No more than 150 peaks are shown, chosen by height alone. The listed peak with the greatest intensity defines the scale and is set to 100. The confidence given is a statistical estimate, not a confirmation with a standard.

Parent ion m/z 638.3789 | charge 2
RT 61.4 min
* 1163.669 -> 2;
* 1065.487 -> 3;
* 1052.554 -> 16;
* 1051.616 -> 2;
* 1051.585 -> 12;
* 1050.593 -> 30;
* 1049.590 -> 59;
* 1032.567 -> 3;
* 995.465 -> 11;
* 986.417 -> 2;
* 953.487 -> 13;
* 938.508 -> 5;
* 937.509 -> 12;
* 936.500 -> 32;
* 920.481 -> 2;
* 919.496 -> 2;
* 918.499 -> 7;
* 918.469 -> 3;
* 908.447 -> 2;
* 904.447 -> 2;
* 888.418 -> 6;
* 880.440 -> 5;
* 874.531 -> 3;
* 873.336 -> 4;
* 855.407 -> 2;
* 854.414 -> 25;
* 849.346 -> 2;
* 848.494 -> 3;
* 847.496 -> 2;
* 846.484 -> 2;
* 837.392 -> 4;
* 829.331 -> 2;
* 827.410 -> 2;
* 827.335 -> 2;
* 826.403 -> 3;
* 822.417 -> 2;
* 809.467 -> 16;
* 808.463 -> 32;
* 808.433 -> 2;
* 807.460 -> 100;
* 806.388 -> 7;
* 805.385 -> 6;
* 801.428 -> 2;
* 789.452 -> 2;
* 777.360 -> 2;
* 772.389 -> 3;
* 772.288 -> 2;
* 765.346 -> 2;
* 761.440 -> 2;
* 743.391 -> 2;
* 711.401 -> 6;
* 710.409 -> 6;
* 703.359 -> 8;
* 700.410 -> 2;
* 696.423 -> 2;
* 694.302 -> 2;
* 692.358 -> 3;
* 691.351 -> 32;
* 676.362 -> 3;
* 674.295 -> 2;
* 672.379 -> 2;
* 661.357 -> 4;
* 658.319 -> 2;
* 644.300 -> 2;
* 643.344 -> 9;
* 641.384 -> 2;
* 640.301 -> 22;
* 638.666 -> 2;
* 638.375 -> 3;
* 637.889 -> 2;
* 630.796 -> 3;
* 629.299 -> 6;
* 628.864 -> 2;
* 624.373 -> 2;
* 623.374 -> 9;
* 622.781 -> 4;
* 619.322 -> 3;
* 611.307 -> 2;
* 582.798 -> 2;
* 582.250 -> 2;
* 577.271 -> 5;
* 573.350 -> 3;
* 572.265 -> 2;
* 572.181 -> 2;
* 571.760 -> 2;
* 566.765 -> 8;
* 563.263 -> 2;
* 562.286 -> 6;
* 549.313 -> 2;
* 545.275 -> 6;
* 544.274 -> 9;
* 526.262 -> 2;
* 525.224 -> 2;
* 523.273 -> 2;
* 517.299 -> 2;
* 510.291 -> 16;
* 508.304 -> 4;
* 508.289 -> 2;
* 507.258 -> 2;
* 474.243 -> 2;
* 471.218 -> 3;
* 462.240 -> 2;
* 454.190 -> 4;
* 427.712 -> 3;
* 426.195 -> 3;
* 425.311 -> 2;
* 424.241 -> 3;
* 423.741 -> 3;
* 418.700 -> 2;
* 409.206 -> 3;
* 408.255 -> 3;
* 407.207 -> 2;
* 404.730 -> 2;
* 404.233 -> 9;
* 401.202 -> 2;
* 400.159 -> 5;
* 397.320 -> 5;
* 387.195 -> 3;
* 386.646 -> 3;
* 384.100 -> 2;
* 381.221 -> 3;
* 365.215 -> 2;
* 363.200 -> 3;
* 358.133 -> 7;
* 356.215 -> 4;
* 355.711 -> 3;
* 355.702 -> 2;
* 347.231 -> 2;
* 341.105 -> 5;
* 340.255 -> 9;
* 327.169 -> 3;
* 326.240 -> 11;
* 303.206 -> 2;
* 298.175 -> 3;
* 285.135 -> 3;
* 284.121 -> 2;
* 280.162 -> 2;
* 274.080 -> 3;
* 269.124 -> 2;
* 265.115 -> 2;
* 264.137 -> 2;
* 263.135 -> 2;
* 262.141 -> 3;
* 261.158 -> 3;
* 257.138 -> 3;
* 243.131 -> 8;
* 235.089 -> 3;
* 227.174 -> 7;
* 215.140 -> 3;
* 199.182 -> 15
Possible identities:
1. LILEPSLYTVK, probability 0.99
PTMs: none | Molecular formula: C61H102N12O17 | Calculated monoisotopic mass: 1274.7486 Da | Matched intensity: 46% | Backbone bonds with an ion: 7 of 10 | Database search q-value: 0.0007 | Protein's organism: Homo sapiens | Observed mass: 1274.743 Da | Order not shown by the fragments: T9-K11
Peak annotations: a2 199.18; int(LE-CO) 215.14; b2 227.17; int(LE) 243.13; int(PSL-H2O) 280.16; int(PSL) 298.18; b3 340.26; y3 347.23; y6^2 355.71; int(ILE) 356.22; y7^2 404.23; y7^2 isotope 404.73; y4 510.29; int(PSLYT) 562.29; y5 623.37; y5 isotope 624.37; parent^2 638.38; int(PSLYTV) 661.36; y6 710.41; y7-H2O 789.45; y7 807.46; y7 isotope 808.46; y7 2nd isotope 809.47; y8-H2O 918.50; y8-H2O isotope 919.50; y8 936.50; y8 isotope 937.51; y8 2nd isotope 938.51; y9-NH3 1032.57; y9 1049.59; y9 isotope 1050.59

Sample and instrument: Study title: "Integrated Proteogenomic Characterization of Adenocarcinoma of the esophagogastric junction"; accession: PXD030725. The specimen is from Homo sapiens. Recorded for this sample: material: esophagogastric junction tissue. enzyme=trypsin. Which instrument? autoflex.